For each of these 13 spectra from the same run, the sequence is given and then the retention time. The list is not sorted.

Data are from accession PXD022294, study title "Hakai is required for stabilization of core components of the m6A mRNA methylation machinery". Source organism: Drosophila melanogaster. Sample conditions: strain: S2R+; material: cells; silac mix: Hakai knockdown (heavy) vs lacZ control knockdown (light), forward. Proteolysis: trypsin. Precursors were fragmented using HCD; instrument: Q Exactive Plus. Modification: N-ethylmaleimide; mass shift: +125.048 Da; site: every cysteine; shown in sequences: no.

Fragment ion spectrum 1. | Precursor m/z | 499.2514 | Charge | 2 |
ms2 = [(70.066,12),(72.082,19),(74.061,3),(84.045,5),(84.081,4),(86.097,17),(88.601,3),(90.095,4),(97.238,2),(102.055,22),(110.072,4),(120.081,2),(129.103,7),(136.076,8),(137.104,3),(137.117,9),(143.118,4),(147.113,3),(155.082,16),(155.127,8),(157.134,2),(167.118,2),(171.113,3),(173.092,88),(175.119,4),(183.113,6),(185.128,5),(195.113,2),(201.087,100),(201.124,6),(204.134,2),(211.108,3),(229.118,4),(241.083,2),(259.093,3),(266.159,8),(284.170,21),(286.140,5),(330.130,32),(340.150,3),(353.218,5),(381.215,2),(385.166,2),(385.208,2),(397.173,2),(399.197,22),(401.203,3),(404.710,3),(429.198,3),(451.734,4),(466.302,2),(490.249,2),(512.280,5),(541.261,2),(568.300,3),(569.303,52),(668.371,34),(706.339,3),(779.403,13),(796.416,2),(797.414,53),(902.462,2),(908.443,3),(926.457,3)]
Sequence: AEEVGIDEK(+8), probability 0.99
Fragment ions: 72.082 [imm V], 84.045 [imm E-H2O], 86.097 [imm L/I], 102.055 [imm E], 137.117 [y1-H2O], 143.118 [internal GI-CO], 155.127 [y1], 171.113 [internal GI], 173.092 [a2], 201.087 [b2], 201.124 [internal EV-CO], 211.108 [internal EV-H2O], 229.118 [internal EV], 241.083 [internal EE-H2O], 259.093 [internal EE], 266.159 [y2-H2O], 284.170 [y2], 286.140 [internal EVG], 330.130 [b3], 385.208 [internal VGID], 399.197 [y3], 401.203 [a4], 429.198 [b4], 490.249 [prec-H2O++], 512.280 [y4], 569.303 [y5], 668.371 [y6], 779.403 [y7-H2O], 797.414 [y7], 908.443 [y8-H2O], 926.457 [y8]
RT: 29.2 min

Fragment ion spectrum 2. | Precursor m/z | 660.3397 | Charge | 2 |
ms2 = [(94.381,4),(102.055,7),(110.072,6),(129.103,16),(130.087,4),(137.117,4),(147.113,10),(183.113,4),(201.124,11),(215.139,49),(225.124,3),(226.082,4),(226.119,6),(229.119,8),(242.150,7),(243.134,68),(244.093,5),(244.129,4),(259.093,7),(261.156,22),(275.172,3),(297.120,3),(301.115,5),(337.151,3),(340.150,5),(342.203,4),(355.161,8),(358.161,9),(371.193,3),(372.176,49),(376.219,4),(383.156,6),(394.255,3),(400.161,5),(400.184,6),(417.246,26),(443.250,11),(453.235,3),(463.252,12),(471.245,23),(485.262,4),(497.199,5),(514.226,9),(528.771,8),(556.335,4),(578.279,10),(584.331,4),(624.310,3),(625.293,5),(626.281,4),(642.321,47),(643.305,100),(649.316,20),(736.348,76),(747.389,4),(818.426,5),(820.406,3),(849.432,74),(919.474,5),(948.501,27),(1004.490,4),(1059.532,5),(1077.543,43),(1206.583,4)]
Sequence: LQ(deam)EVLSADSTQK, probability 0.99
Fragment ions: 102.055 [imm E], 129.103 [y1-H2O], 130.087 [y1-NH3], 147.113 [y1], 183.113 [internal LS-H2O], 201.124 [internal LS], 215.139 [a2], 225.124 [b2-H2O], 229.119 [internal EV], 243.134 [b2], 259.093 [internal Q(deam)E], 275.172 [y2], 340.150 [internal Q(deam)EV-H2O], 342.203 [internal EVL], 358.161 [internal Q(deam)EV], 372.176 [b3], 376.219 [y3], 443.250 [a4], 453.235 [b4-H2O], 463.252 [y4], 471.245 [b4], 556.335 [a5], 578.279 [y5], 584.331 [b5], 649.316 [y6], 736.348 [y7], 849.432 [y8], 948.501 [y9], 1059.532 [y10-H2O], 1077.543 [y10], 1206.583 [y11]
RT: 50.6 min

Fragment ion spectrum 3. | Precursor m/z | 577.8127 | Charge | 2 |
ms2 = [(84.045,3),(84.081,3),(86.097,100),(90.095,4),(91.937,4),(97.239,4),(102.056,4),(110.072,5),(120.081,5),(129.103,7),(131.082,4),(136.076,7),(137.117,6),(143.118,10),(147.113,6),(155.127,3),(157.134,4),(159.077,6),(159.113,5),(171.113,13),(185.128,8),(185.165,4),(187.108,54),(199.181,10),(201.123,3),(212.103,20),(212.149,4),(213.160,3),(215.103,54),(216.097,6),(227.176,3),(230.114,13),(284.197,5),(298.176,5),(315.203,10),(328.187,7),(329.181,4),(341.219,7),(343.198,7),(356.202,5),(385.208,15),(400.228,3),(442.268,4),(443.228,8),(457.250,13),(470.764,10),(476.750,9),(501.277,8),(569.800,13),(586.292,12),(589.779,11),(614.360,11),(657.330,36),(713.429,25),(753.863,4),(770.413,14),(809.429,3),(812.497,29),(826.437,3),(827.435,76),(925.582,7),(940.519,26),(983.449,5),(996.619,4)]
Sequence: DVIGLAETGSGK(+8), probability 0.99
Fragment ions: 84.045 [imm E-H2O], 86.097 [imm L/I], 102.056 [imm E], 131.082 [internal TG-CO], 137.117 [y1-H2O], 143.118 [internal IG-CO], 155.127 [y1], 157.134 [internal LA-CO], 159.077 [internal TG], 171.113 [internal IG], 185.128 [internal LA], 185.165 [internal VI-CO], 187.108 [a2], 212.149 [y2], 213.160 [internal VI], 215.103 [b2], 284.197 [internal IGL], 328.187 [b3], 356.202 [y4], 385.208 [b4], 457.250 [y5], 470.764 [y10++], 586.292 [y6], 657.330 [y7], 770.413 [y8], 809.429 [y9-H2O], 827.435 [y9], 940.519 [y10]
RT: 68.5 min

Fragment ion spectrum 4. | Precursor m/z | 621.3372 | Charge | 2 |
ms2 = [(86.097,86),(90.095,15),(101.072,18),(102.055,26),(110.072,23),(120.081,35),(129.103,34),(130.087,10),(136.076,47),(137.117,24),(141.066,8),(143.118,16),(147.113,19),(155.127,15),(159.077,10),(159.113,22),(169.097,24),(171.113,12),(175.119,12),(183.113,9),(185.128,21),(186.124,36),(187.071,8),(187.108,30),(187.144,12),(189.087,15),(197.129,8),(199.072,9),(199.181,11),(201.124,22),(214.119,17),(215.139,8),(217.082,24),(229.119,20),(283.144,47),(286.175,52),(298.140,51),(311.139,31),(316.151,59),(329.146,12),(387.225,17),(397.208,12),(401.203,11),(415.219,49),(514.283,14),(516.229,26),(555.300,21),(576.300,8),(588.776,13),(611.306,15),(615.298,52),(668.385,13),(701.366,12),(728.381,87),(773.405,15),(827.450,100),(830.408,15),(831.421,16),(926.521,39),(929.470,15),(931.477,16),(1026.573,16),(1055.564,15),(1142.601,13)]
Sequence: VSEVVLVDDTR(+10), probability 0.99
Fragment ions: 86.097 [imm L/I], 102.055 [imm E], 159.113 [a2], 169.097 [b2-H2O], 185.128 [y1], 187.108 [b2], 189.087 [internal SE-CO], 199.072 [internal SE-H2O], 201.124 [internal EV-CO], 217.082 [internal SE], 229.119 [internal EV], 286.175 [y2], 298.140 [b3-H2O], 316.151 [b3], 387.225 [a4], 397.208 [b4-H2O], 401.203 [y3], 415.219 [b4], 514.283 [b5], 516.229 [y4], 615.298 [y5], 728.381 [y6], 827.450 [y7], 926.521 [y8], 1055.564 [y9], 1142.601 [y10]
RT: 67.2 min

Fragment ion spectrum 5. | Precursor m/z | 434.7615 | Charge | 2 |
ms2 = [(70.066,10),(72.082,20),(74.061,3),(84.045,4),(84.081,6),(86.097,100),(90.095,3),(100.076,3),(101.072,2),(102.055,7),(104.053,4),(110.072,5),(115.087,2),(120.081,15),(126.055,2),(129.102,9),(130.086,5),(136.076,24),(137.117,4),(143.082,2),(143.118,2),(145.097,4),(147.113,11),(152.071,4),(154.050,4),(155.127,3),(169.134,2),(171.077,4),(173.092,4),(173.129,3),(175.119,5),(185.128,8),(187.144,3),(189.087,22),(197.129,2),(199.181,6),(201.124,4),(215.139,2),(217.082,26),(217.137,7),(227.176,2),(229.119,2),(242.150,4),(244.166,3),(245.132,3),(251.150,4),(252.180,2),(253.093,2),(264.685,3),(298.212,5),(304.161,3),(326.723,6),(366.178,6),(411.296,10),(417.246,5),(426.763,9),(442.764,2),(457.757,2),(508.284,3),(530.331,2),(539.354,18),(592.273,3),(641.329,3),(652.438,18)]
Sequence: SEIQLLR(+10), probability 0.98
Fragment ions: 84.045 [imm E-H2O], 86.097 [imm L/I], 101.072 [imm Q], 102.055 [imm E], 185.128 [y1], 189.087 [a2], 199.181 [internal LL-CO], 217.082 [b2], 227.176 [internal LL], 242.150 [internal IQ], 298.212 [y2], 326.723 [y5++], 411.296 [y3], 539.354 [y4], 652.438 [y5]
RT: 64.3 min

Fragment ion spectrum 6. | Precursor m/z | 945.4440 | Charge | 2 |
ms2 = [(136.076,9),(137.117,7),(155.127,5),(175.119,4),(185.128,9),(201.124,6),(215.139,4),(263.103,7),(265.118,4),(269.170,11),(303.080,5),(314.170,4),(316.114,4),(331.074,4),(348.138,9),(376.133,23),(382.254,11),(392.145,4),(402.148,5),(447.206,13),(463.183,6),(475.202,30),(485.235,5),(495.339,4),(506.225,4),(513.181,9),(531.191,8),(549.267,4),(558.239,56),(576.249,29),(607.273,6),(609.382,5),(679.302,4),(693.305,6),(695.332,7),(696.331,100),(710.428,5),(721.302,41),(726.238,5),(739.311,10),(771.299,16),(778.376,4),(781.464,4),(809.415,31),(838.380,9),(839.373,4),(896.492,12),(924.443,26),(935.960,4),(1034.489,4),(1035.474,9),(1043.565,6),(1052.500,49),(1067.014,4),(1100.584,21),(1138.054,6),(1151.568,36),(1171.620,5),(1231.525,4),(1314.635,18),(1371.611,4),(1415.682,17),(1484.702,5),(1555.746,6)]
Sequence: CFVTYVQDLPNGNER(+10), probability 0.99
Fragment ions: 136.076 [imm Y], 185.128 [y1], 201.124 [internal VT], 265.118 [internal TY], 314.170 [y2], 348.138 [a2], 376.133 [b2], 447.206 [a3], 475.202 [b3], 485.235 [y4], 506.225 [internal YVQD], 558.239 [b4-H2O], 576.249 [b4], 679.302 [y6-NH3], 696.331 [y6], 721.302 [b5-H2O], 739.311 [b5], 809.415 [y7], 838.380 [b6], 924.443 [y8], 1034.489 [y9-H2O], 1035.474 [y9-NH3], 1052.500 [y9], 1151.568 [y10], 1314.635 [y11], 1415.682 [y12]
RT: 142.3 min

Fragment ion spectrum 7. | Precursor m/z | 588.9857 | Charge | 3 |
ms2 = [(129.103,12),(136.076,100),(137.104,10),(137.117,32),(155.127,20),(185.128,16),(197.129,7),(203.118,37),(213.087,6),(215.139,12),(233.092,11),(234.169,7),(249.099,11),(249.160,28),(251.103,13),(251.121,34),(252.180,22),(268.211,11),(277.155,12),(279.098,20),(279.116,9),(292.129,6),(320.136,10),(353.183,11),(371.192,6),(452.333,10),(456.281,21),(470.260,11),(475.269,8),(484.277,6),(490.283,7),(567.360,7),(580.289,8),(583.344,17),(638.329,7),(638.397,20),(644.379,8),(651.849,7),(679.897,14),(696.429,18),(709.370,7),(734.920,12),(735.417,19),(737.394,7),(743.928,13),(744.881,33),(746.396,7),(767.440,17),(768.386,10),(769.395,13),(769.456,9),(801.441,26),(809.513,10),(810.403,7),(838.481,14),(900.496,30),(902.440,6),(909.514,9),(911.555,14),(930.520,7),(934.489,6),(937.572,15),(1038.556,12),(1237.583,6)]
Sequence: YDQALK(+8)EAAEADALIK(+8), probability 0.99
Fragment ions: 136.076 [imm Y], 137.117 [y1-H2O], 155.127 [y1], 251.103 [a2], 268.211 [y2], 279.098 [b2], 371.192 [internal ADAL], 452.333 [y4], 567.360 [y5], 638.397 [y6], 644.379 [y12++], 679.897 [y13++], 709.370 [b6-H2O], 734.920 [y14-H2O++], 735.417 [y14-NH3++], 743.928 [y14++], 767.440 [y7], 801.441 [y15++], 838.481 [y8], 909.514 [y9], 1038.556 [y10]
RT: 93.9 min

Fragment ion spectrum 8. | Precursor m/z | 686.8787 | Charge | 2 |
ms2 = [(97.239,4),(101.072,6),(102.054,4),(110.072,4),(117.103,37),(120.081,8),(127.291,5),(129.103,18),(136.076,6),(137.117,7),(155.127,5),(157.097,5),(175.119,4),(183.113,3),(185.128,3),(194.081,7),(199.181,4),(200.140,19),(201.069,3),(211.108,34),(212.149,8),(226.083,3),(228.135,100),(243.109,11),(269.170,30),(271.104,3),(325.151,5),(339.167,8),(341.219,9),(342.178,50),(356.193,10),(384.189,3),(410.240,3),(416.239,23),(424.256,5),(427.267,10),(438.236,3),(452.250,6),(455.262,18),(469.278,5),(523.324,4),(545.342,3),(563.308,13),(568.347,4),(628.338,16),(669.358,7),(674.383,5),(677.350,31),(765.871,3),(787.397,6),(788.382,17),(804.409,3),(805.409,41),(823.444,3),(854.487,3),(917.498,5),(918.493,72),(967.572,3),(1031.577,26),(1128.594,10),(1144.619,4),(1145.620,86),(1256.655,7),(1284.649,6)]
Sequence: VQNLLQNFFGGK(+8), probability 0.99
Fragment ions: 101.072 [imm Q], 120.081 [imm F], 137.117 [y1-H2O], 155.127 [y1], 200.140 [a2], 211.108 [b2-NH3], 212.149 [y2], 228.135 [b2], 243.109 [internal QN], 269.170 [y3], 325.151 [b3-NH3], 341.219 [internal NLL], 342.178 [b3], 356.193 [internal QNL], 416.239 [y4], 427.267 [a4], 438.236 [b4-NH3], 455.262 [b4], 469.278 [internal QNLL], 563.308 [y5], 568.347 [b5], 677.350 [y6], 788.382 [y7-NH3], 805.409 [y7], 918.493 [y8], 1031.577 [y9], 1128.594 [y10-NH3], 1145.620 [y10], 1256.655 [y11-NH3]
RT: 135.8 min

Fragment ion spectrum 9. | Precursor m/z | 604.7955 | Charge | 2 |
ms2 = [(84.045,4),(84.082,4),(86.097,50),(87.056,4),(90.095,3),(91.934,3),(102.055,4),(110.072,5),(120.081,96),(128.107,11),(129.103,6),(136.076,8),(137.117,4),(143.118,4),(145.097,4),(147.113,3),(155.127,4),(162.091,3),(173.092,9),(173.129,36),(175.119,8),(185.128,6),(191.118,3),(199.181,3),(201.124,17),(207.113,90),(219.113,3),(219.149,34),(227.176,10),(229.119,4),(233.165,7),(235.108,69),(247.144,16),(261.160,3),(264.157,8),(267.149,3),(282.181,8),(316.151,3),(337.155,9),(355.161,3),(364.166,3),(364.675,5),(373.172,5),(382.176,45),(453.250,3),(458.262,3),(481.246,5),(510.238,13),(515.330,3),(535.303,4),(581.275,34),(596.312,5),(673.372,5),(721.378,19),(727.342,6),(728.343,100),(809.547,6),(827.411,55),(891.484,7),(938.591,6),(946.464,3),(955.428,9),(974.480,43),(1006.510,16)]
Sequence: SFFVFACPR(+10), probability 0.99
Fragment ions: 120.081 [imm F], 185.128 [y1], 191.118 [internal FA-CO], 207.113 [a2], 219.113 [internal FA], 219.149 [internal FV-CO], 235.108 [b2], 247.144 [internal FV], 282.181 [y2], 364.166 [b3-H2O], 364.675 [y5++], 382.176 [b3], 453.250 [a4], 481.246 [b4], 510.238 [y3], 581.275 [y4], 728.343 [y5], 827.411 [y6], 974.480 [y7]
RT: 136.5 min

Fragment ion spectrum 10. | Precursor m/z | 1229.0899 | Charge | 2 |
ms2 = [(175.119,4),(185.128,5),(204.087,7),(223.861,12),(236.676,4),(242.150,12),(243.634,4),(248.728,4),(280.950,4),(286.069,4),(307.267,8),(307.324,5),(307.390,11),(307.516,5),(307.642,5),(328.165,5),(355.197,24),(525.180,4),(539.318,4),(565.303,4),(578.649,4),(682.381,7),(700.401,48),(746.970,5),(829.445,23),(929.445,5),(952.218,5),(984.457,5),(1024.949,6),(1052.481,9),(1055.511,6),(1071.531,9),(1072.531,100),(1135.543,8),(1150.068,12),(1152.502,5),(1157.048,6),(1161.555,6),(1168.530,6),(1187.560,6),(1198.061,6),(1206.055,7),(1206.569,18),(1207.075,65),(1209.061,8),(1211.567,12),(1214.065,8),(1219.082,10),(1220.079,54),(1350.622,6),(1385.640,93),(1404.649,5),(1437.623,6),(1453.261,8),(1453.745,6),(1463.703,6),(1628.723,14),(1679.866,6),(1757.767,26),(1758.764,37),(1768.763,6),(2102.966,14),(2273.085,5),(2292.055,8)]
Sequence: TSR(+10)PNTCVIYDNEEPFTIGR(+10), probability 0.99
Fragment ions: 185.128 [y1], 242.150 [y2], 355.197 [b3], 700.401 [y6], 829.445 [y7], 1055.511 [y9-NH3], 1072.531 [y9], 1187.560 [y10], 1220.079 [prec-H2O++], 1350.622 [y11], 1385.640 [b11], 1463.703 [y12], 1628.723 [b13], 1757.767 [b14], 1758.764 [b14 13C]
RT: 109.1 min

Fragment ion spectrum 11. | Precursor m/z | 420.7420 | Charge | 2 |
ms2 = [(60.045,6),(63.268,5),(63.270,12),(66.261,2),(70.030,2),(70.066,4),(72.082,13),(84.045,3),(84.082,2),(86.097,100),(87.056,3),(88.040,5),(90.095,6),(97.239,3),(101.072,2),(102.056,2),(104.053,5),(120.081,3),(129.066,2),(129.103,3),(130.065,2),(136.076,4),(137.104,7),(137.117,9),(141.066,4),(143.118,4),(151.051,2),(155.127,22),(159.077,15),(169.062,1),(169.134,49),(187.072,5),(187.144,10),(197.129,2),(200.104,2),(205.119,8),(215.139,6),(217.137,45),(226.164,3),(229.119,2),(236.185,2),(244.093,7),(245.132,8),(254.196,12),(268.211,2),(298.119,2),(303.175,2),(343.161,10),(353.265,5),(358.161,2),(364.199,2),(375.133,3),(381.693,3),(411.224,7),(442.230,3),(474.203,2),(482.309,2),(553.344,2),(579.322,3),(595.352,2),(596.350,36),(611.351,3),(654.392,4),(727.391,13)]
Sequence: LMNEVVK(+8), probability 0.99
Fragment ions: 72.082 [imm V], 84.045 [imm E-H2O], 86.097 [imm L/I], 87.056 [imm N], 102.056 [imm E], 104.053 [imm M], 137.117 [y1-H2O], 155.127 [y1], 217.137 [a2], 229.119 [internal EV], 236.185 [y2-H2O], 244.093 [internal NE], 245.132 [b2], 254.196 [y2], 343.161 [internal NEV], 353.265 [y3], 364.199 [y6++], 375.133 [internal MNE], 442.230 [internal NEVV], 474.203 [internal MNEV], 482.309 [y4], 579.322 [y5-NH3], 596.350 [y5], 727.391 [y6]
RT: 37.1 min

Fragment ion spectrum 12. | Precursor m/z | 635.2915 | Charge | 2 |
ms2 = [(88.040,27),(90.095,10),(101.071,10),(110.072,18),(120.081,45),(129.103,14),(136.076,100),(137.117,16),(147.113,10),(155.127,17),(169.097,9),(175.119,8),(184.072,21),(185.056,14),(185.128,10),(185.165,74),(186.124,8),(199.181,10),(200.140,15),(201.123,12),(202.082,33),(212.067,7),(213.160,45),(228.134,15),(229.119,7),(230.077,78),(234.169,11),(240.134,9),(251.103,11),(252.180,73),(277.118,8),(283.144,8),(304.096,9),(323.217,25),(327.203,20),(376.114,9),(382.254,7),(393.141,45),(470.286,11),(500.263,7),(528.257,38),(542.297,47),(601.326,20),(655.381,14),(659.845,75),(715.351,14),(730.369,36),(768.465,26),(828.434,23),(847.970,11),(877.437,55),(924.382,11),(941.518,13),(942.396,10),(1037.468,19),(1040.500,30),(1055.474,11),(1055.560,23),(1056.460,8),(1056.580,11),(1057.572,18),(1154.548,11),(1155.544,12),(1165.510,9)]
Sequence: NDYFEMFAPK(+8), probability 0.99
Fragment ions: 88.040 [imm D], 120.081 [imm F], 136.076 [imm Y], 137.117 [y1-H2O], 155.127 [y1], 169.097 [internal AP], 202.082 [a2], 212.067 [b2-H2O], 230.077 [b2], 234.169 [y2-H2O], 252.180 [y2], 277.118 [internal FE], 323.217 [y3], 376.114 [b3-NH3], 393.141 [b3], 470.286 [y4], 601.326 [y5], 730.369 [y6], 877.437 [y7], 1040.500 [y8]
RT: 115.9 min

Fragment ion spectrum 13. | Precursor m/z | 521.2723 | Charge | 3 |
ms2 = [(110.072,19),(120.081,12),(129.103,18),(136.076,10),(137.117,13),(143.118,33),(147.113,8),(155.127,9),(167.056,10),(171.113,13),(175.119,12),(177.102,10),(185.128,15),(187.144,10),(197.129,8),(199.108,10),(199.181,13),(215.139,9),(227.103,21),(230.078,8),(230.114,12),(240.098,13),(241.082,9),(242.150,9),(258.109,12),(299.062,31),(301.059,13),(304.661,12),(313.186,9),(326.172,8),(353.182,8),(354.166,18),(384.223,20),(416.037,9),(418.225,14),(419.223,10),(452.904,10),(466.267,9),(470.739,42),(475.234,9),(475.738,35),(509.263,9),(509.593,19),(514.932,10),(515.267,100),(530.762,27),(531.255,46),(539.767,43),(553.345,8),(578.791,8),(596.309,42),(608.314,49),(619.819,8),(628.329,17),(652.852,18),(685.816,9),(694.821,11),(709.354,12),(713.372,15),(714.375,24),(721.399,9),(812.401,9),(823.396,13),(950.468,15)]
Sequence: QELLQDNLSHAQR(+10), probability 0.99
Fragment ions: 110.072 [imm H], 185.128 [y1], 230.078 [internal DN], 230.114 [a2], 240.098 [b2-H2O], 241.082 [b2-NH3], 242.150 [internal LQ], 258.109 [b2], 304.661 [y5++], 313.186 [y2], 353.182 [b3-H2O], 354.166 [b3-NH3], 384.223 [y3], 418.225 [y7++], 466.267 [b4-H2O], 475.738 [y8++], 515.267 [prec-H2O+++], 530.762 [y9-H2O++], 531.255 [y9-NH3++], 539.767 [y9++], 596.309 [y10++], 608.314 [y5], 652.852 [y11++], 709.354 [b6-H2O], 721.399 [y6], 823.396 [b7-H2O], 950.468 [y8]
RT: 51.1 min